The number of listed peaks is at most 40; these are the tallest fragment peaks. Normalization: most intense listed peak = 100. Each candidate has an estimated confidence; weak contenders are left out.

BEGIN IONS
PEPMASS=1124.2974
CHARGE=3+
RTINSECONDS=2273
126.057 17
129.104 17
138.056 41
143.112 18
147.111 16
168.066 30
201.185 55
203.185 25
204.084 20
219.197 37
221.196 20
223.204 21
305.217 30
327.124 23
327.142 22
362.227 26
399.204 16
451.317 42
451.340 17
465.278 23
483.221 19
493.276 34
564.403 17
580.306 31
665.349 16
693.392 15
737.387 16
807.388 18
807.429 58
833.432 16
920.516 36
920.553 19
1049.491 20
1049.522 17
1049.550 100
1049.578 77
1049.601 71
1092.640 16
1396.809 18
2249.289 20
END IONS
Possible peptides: {"[iTRAQ8plex]-GMSLNLEPDNVGVVVFGNDK[iTRAQ8plex]LIK[iTRAQ8plex]": "90%"}
Theoretical neutral mass: 3369.9098 Da
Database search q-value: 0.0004
Protein match: ATP synthase subunit alpha (ATP5F1A, A0ABI7YD11)
Protein's organism: Felis catus
Measured neutral mass: 3369.870 Da
Ion assignments: {"362.227": "b1+", "451.317": "y1+", "465.278": "a2+", "483.221": "PDNVG internal", "493.276": "b2+", "564.403": "y2+", "580.306": "b3+", "693.392": "b4+", "807.429": "b5+", "920.516": "b6+", "1049.550": "b7+"}

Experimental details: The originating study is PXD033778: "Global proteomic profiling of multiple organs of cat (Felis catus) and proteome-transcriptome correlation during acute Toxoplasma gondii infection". The origin of the sample is Felis catus. Recorded for this sample: time: 7 days post-infection. Protein digestion was performed with trypsin. The peptides were measured on TripleTOF 5600.